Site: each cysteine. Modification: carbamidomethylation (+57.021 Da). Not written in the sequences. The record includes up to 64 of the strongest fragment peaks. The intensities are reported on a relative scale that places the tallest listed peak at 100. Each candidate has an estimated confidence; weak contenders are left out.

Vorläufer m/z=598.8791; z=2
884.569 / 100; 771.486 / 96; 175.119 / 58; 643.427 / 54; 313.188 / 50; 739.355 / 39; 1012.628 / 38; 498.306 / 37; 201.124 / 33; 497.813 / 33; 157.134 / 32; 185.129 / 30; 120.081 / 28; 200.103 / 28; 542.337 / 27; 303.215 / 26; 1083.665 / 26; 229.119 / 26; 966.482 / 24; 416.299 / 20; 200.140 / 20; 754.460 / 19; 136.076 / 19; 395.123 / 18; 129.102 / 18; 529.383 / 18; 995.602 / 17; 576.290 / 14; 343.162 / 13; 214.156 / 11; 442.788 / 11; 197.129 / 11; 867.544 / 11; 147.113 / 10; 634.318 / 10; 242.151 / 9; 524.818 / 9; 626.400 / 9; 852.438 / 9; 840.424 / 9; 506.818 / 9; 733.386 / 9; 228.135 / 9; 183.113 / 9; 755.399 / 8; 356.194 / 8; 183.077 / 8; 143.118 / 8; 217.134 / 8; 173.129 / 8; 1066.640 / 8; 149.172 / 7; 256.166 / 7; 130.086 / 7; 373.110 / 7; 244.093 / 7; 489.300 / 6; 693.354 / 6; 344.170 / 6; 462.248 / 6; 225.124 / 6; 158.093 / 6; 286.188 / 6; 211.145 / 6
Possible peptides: {"IAQLQNLIKR": 0.99}
PTMs: none | Bonds covered: 9 of 9 | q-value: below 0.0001 | Source protein: Alkaline shock response membrane anchor protein AmaP (HMPREF0397_1888, D5RFA3) | Location: 146-155 | Neutral mass: 1195.744 Da | Stretches of unproven order: none
Ion assignments:
884.569 / 100 = y7; 771.486 / 96 = y6; 175.119 / 58 = y1; 643.427 / 54 = y5; 313.188 / 50 = b3; 739.355 / 39 = ?; 1012.628 / 38 = y8; 498.306 / 37 = y8-NH3^2; 201.124 / 33 = ?; 497.813 / 33 = ?; 157.134 / 32 = a2; 185.129 / 30 = b2; 120.081 / 28 = ?; 200.103 / 28 = internal AQ; 542.337 / 27 = y9^2; 303.215 / 26 = y2; 1083.665 / 26 = y9; 229.119 / 26 = ?; 966.482 / 24 = ?; 416.299 / 20 = y3; 200.140 / 20 = internal NL-CO; 754.460 / 19 = y6-NH3; 136.076 / 19 = ?; 395.123 / 18 = ?; 129.102 / 18 = ?; 529.383 / 18 = y4; 995.602 / 17 = y8-NH3; 576.290 / 14 = ?; 343.162 / 13 = ?; 214.156 / 11 = internal QL-CO; 442.788 / 11 = y7^2; 197.129 / 11 = ?; 867.544 / 11 = y7-NH3; 147.113 / 10 = ?; 634.318 / 10 = ?; 242.151 / 9 = internal QL; 524.818 / 9 = ?; 626.400 / 9 = y5-NH3; 852.438 / 9 = ?; 840.424 / 9 = ?; 506.818 / 9 = y8^2; 733.386 / 9 = ?; 228.135 / 9 = internal NL; 183.113 / 9 = ?; 755.399 / 8 = ?; 356.194 / 8 = internal LQN; 183.077 / 8 = ?; 143.118 / 8 = ?; 217.134 / 8 = ?; 173.129 / 8 = ?; 1066.640 / 8 = y9-NH3; 149.172 / 7 = ?; 256.166 / 7 = ?; 130.086 / 7 = ?; 373.110 / 7 = ?; 244.093 / 7 = ?; 489.300 / 6 = ?; 693.354 / 6 = ?; 344.170 / 6 = ?; 462.248 / 6 = ?; 225.124 / 6 = ?; 158.093 / 6 = y1-NH3; 286.188 / 6 = y2-NH3; 211.145 / 6 = ?

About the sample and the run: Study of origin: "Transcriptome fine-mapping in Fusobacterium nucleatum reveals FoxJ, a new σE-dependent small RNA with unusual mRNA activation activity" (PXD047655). Sample origin: Fusobacterium nucleatum subsp. nucleatum ATCC 23726. Sample conditions: strain: ATCC 23726; material: cells; genome: NZ_CP028109.1. The digestion used trypsin. For these measurements the instrument was Orbitrap Fusion and fragmentation was done by HCD.